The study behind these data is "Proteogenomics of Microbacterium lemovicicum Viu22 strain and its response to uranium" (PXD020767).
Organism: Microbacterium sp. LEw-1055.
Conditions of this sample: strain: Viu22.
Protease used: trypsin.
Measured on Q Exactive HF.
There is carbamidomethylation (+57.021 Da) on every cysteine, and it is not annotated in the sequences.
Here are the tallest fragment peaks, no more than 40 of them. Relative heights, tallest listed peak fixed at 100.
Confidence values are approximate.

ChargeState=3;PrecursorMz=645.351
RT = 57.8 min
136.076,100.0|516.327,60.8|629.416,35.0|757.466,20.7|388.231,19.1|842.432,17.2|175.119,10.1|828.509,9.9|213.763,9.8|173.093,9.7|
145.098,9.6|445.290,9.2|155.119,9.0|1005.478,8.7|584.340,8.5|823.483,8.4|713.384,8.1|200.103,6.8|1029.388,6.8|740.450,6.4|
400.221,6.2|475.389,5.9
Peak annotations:
  136.076 Imm-Y
  516.327 y5
  629.416 y6
  757.466 y7
  842.432 b8
  828.509 y8
  173.093 internal-TA
  145.098 internal-TA-CO
  445.290 y4
  1005.478 b9
  584.340 b6
  713.384 b7
  200.103 internal-AQ
  740.450 y7-NH3
  400.221 b4
Possible peptides:
* KAEAALEEYTAQLAAARK (confidence 99%)
Formula: C84H140N24O28
Calculated monoisotopic mass: 1933.0269 Da
Intensity explained: 82%
Bonds covered: 10 of 17
Order taken from the database: K1-A4, A5-L6, A15-K18